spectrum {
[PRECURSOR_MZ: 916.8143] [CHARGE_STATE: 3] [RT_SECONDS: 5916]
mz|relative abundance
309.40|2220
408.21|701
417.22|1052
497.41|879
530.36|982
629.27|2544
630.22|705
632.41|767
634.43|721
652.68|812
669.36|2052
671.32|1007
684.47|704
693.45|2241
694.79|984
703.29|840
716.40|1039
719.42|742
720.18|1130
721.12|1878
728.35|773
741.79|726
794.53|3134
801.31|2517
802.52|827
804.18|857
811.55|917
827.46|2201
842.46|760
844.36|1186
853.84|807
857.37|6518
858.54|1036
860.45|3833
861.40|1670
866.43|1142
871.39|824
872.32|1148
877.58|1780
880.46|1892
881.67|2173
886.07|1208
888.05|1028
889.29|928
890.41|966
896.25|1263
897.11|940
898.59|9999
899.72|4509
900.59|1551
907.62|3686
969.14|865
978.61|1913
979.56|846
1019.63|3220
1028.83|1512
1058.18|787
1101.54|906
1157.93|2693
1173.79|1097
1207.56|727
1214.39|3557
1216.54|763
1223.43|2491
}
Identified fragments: 417.22 is y3 | 530.36 is y4 | 693.45 is y5 | 794.53 is y6 | 907.62 is y7 | 978.61 is y8 | 629.27 is b5 | 728.35 is b6 | 827.46 is b7 | 886.07 is b16^2 | 1028.83 is b19^2 | 1173.79 is y21-18^2 | 969.14 is b18-18^2 | 1019.63 is b19-18^2 | 1214.39 is b22-18^2 | 1223.43 is b22^2 or y22-18^2 | 630.22 is b5 iso1 | 979.56 is y8 iso1
Putative IDs:
  ERVDEVVTVSDEEIAVALTYLLER 99%
Mods: none | Share of listed intensity explained: 31% | Neutral mass: 2747.421 Da

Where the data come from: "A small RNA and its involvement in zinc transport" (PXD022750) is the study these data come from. This sample is of Haloferax volcanii origin. Sample details: strain: H66; genotype: wild type; material: cells; extract: cytosolic fraction; medium: Hv-Ca medium with uracil; time: exponential phase (OD650 0.6-0.74). The digest was prepared with trypsin. Instrument: LTQ Orbitrap Velos, CID. Expect fragment mass errors of up to 0.5 m/z.